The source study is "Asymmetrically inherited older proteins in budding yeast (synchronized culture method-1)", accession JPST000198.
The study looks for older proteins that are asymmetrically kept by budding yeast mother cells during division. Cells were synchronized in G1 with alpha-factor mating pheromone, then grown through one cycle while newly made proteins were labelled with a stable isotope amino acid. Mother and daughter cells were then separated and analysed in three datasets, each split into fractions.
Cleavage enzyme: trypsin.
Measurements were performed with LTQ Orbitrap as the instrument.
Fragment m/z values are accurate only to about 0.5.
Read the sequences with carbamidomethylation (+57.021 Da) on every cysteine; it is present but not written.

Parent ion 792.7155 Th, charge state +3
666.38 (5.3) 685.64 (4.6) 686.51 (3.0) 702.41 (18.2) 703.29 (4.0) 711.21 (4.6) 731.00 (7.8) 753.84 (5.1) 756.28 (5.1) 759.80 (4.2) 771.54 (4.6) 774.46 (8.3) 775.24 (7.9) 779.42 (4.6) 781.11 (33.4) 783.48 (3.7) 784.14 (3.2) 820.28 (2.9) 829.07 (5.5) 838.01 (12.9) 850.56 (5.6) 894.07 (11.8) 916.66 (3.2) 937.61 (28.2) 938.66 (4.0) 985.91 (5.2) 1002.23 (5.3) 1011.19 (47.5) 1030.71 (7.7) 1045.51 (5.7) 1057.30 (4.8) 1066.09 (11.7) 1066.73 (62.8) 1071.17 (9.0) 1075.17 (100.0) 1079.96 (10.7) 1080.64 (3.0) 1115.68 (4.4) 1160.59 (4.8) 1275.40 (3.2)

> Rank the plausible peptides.
VQQFSSTSHVDDEDVNSIAVAK (0.99)

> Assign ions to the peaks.
y20++ (1075.17), y19++ (1011.19), y18++ (937.61), y7 (702.41), b15++ (838.01), y17++ (894.07), y20-H2O++ (1066.09), b20++ (1079.96), b20-H2O++ (1071.17), b13++ (731.00), y10 (1045.51), y16++ (850.56), b12++ (666.38), y14++ (756.28), y11 (1160.59), b21++ (1115.68), y7 isotope (703.29), y8-H2O (783.48), y9 (916.66)

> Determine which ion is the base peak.
The ion at m/z 1075.17 is y20++, corresponding to the last 20 residues (QFSSTSHVDDEDVNSIAVAK), charge 2+.

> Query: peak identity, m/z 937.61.
Ion y18++ is the peak at m/z 937.61: the last 18 residues (SSTSHVDDEDVNSIAVAK), charge 2+.